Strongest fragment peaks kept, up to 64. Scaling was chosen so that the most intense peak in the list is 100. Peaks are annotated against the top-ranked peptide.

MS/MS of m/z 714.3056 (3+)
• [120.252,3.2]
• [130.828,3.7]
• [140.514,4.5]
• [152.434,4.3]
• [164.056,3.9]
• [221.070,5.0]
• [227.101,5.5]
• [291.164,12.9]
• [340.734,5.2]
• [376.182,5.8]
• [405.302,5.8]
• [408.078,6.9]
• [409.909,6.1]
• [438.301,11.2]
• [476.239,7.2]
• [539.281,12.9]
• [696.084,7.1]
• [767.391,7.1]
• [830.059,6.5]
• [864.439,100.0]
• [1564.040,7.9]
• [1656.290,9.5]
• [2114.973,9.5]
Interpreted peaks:
PE internal	227.101
y3	291.164
y9^2	476.239
y5	539.281
y7	767.391
y8	864.439
Plausible peptides:
1. DDENTIEDEESPEVTFSGK - 90%
Modifications: none; Mass error: -0.8 ppm; Intensity explained: 58%; Backbone bonds with an ion: 5 of 18; Order not shown by the fragments: D1-E10, E13-V14, T15-F16, S17-K19

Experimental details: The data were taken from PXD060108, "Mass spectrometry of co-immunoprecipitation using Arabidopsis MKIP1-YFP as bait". This one is from Arabidopsis thaliana. Sample details: strain: Col-0; extract: anti-YFP co-immunoprecipitate. The protein sample was treated with trypsin for digestion. The data come from Q Exactive. Fragment m/z values are singly charged equivalents where a charge could be assigned, and as recorded otherwise.